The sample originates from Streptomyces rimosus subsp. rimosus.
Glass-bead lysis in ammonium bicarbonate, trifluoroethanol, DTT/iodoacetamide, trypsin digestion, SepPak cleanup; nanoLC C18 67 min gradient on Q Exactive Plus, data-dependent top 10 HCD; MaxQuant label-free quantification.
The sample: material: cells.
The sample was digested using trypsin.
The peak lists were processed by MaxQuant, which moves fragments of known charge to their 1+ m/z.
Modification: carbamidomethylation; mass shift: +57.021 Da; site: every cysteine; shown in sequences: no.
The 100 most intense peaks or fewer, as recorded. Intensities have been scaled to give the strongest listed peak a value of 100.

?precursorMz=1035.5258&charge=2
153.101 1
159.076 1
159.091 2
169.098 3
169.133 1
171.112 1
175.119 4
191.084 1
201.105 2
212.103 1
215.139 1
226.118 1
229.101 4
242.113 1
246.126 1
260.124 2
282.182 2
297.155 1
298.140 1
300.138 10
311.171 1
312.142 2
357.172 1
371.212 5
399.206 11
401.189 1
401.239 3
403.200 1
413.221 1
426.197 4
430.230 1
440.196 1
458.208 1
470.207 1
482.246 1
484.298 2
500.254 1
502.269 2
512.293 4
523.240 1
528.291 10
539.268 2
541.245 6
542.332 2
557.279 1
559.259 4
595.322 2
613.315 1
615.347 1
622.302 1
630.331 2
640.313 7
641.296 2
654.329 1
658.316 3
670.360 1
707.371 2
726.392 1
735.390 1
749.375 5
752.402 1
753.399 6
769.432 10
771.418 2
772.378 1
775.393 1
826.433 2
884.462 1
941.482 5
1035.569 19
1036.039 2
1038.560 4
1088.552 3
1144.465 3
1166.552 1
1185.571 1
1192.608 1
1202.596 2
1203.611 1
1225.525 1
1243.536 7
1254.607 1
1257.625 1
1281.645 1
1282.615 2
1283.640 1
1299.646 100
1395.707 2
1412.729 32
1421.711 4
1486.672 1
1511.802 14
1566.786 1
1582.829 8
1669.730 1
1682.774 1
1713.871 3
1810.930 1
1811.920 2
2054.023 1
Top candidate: TGTPMAVLPNFGDQLPNAAR
ID confidence: 0.99
Modifications: none
Mass error: +0.3 ppm
Share of listed intensity explained: 69%
Bonds covered: 14 of 19
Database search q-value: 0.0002
Protein match: L-noviosyl transferase (novM2, A0ABY3YWG7)
Species: Streptomyces rimosus
Stretches of unproven order: T1-G2, Q14-L15, P16-A19
Matched peaks: 175.119 -> y1+, 528.291 -> y5+, 769.432 -> y7+, 884.462 -> y8+, 941.482 -> y9+, 1088.552 -> y10+, 1202.596 -> y11+, 1299.646 -> y12+, 1412.729 -> y13+, 1511.802 -> y14+, 1582.829 -> y15+, 1713.871 -> y16+, 1810.930 -> y17+, 159.076 -> b2+, 260.124 -> b3+, 357.172 -> b4+, 559.259 -> b6+, 658.316 -> b7+, 771.418 -> b8+, 752.402 -> y7-NH3+, 1185.571 -> y11-NH3+, 1281.645 -> y12-H2O+, 1282.615 -> y12-NH3+, 1395.707 -> y13-NH3+, 242.113 -> b3-H2O+, 470.207 -> b5-H2O+, 541.245 -> b6-H2O+, 640.313 -> b7-H2O+, 753.399 -> b8-H2O+, 630.331 -> a7+, 171.112 -> internal AV, 201.105 -> internal PM-CO, 212.103 -> internal PN, 229.101 -> internal PM, 300.138 -> internal PMA, 399.206 -> internal PMAV, 401.189 -> internal TPMA, 512.293 -> internal PMAVL, 1811.920 -> y17+ 13C